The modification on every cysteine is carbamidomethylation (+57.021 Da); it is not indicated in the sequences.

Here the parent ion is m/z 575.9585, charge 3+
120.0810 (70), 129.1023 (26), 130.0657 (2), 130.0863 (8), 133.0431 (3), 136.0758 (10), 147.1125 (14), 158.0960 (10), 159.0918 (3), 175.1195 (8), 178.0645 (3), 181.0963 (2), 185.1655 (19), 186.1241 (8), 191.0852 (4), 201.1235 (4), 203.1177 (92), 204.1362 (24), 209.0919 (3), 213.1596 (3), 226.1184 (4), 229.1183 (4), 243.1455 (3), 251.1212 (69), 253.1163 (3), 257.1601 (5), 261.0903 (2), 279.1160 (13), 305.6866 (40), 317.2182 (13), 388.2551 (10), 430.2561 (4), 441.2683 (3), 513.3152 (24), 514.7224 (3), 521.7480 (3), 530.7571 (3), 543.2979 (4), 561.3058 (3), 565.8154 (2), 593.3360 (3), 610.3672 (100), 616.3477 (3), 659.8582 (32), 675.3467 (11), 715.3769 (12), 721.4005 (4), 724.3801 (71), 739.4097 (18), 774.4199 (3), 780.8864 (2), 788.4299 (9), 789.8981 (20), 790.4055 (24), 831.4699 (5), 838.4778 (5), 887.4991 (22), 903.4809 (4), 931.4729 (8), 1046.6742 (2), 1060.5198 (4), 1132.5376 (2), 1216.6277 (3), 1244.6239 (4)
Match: FMESTARPAAFEALGK
Certainty: confident, 99%
Mods: none; Chemical formula: C77H120N20O23S; Precursor mass error: -1.1 ppm; Matched intensity: 48%; Cleavages seen: 9 of 15; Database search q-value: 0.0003; Observed mass: 1724.854 Da
Peaks accounted for:
120.0810: imm F
129.1023: y1-H2O
130.0863: y1-NH3
147.1125: y1
186.1241: y2-H2O
204.1362: y2
251.1212: a2
261.0903: internal ME
279.1160: b2
317.2182: y3
388.2551: y4
565.8154: y11++
616.3477: y12++
659.8582: y13++
715.3769: y14-H2O++
724.3801: y14++
788.4299: y8-H2O
789.8981: y15++
790.4055: y15++ iso1
Probably mixed in: VINKFEGVVEPPQIR/3 at m/z 575.66, with y1 175.1195, b2 213.1596, y4 513.3152, y5 610.3672, y6 739.4097, y7 838.4778, b8 887.4991

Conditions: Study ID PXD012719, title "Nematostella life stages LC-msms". Organism of origin: Nematostella vectensis. Digestion of the proteins employed trypsin. Fragmentation: HCD; instrument: Q Exactive.